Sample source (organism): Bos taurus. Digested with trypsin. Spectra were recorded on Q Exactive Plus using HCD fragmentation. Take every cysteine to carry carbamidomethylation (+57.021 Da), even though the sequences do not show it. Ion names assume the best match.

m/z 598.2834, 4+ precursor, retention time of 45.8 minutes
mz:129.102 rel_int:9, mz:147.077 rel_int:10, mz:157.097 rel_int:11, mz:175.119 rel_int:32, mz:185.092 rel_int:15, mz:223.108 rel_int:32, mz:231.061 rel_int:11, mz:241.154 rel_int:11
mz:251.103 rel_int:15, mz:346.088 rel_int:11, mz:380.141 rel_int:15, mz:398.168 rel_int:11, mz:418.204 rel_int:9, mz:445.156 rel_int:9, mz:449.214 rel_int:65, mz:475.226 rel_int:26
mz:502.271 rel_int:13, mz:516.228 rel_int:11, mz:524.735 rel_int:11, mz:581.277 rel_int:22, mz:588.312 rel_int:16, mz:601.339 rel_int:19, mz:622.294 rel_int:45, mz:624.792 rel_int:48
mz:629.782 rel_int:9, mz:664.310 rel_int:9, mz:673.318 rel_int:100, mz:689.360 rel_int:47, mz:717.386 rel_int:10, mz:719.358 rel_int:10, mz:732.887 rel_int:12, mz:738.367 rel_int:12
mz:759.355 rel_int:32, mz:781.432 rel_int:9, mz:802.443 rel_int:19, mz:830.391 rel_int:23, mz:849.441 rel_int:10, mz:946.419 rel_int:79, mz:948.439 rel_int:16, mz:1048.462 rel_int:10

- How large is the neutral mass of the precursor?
  First m/z − 1.00728, then × 4: 2389.104 Da.

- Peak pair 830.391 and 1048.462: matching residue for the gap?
  The separation is 218.071, consistent with tryptophan (W) with dioxidation at residue mass 218.069.

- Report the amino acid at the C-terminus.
  Arginine, symbol R.

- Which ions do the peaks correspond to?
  [(157.097, "int PS-CO"), (175.119, "y1"), (185.092, "int PS"), (231.061, "int DD"), (346.088, "int DDD"), (418.204, "y3"), (445.156, "int VDDD"), (449.214, "y11^3"), (502.271, "b4"), (524.735, "y8^2"), (581.277, "y9^2"), (601.339, "b5"), (622.294, "y5"), (624.792, "y10^2"), (664.310, "y11-H2O^2"), (673.318, "y11^2"), (759.355, "y6"), (830.391, "y7"), (946.419, "b8"), (1048.462, "y8")]

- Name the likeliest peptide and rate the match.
  KMEIVDDDVPSLW[Dioxidation]AHGFQDR
Match confidence: strong